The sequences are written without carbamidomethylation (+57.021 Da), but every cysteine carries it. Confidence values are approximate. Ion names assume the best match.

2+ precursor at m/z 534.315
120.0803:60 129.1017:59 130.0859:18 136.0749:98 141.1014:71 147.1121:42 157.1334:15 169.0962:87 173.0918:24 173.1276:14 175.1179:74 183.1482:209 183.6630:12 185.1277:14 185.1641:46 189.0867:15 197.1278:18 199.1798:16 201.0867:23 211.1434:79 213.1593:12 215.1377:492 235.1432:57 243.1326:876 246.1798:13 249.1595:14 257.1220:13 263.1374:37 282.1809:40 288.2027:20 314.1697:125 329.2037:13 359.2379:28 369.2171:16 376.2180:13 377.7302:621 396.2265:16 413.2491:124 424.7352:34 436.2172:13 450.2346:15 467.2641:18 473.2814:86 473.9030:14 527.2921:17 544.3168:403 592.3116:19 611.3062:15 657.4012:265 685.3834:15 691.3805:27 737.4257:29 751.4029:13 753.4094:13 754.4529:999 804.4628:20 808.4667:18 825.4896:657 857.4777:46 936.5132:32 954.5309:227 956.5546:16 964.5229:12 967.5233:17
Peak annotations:
- 754.4529: y(7)
- 243.1326: b(2)
- 825.4896: y(8)
- 377.7302: y(7) 2+
- 215.1377: a(2)
- 544.3168: y(5)
- 657.4012: y(6)
- 954.5309: y(9)
- 183.1482: internal PI-CO
- 314.1697: b(3)
- 413.2491: y(8) 2+
- 169.0962: internal AP
- 473.2814: y(4)
- 211.1434: internal PI
- 175.1179: y(1)
- 141.1014: internal AP-CO
- 282.1809: internal API
- 936.5132: y(9)-H2O
- 737.4257: y(7)-NH3
- 359.2379: y(3)
- 691.3805: b(7)-H2O
- 173.0918: internal EA-CO
- 201.0867: internal EA
- 288.2027: y(2)
- 808.4667: y(8)-NH3
- 527.2921: y(5)-NH3
- 369.2171: y(7)-NH3 2+
- 157.1334: internal IA-CO
- 185.1277: internal IA
- 257.1220: internal ANA
- 329.2037: y(6) 2+
Putative IDs:
* IEAPIANALR (0.99)
Molecular formula: C47H82N14O14
Monoisotopic mass: 1066.6135 Da
Protein: DNA-directed RNA polymerases I and III subunit RPAC1 (rpac-40, Q9UAY9)
Protein's organism: Caenorhabditis elegans

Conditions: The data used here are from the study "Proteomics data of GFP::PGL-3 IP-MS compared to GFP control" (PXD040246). Origin (species): Caenorhabditis elegans. Conditions of this sample: material: embryos; treatment: heat stress (26 °C); extract: GFP-Trap immunoprecipitation. The enzyme used for digestion was trypsin. Instrument used: Orbitrap Exploris 480. Fragmentation used: HCD.